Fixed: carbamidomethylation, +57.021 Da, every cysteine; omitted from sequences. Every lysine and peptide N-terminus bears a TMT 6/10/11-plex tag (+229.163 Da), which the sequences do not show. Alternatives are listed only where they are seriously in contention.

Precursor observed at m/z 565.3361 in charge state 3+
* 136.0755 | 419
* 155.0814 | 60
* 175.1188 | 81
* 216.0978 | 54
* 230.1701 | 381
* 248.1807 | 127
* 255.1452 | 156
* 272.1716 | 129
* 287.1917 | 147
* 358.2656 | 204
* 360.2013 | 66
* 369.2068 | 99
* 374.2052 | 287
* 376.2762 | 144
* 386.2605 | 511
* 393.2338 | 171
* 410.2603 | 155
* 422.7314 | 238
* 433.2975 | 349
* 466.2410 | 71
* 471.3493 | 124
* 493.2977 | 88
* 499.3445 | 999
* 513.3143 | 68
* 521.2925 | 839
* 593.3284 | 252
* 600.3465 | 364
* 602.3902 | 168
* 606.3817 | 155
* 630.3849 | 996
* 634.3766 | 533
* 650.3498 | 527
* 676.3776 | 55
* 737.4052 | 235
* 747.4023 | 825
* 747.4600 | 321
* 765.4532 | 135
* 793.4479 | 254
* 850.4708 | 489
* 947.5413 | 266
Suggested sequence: YQILPLHSQIPR (prob. 99%)
Calculated mass: 1692.9878 Da | Error: -0.8 ppm | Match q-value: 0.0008 | Taxon: Rattus norvegicus | Order not fixed by the main ion series: P5-L6, Q9-I10
Matched peaks:
521.29: b2
634.38: b3
136.08: immonium Y
230.17: cleaved tag
600.35: y5
747.46: b4
947.54: y8
737.41: y6
393.23: b1
255.15: y2-NH3
606.38: a3
272.17: y2
369.21: y6²⁺
493.30: a2
175.12: y1
466.24: internal-LHSQ
513.31: y4
360.20: y6-H2O²⁺
676.38: internal-PLHSQI

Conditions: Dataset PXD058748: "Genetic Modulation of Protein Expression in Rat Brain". This one is from Rattus norvegicus. Sample details: material: whole brain. Proteins were subjected to digestion with trypsin. The fragmentation method was HCD, and the measurements were made on Orbitrap Fusion.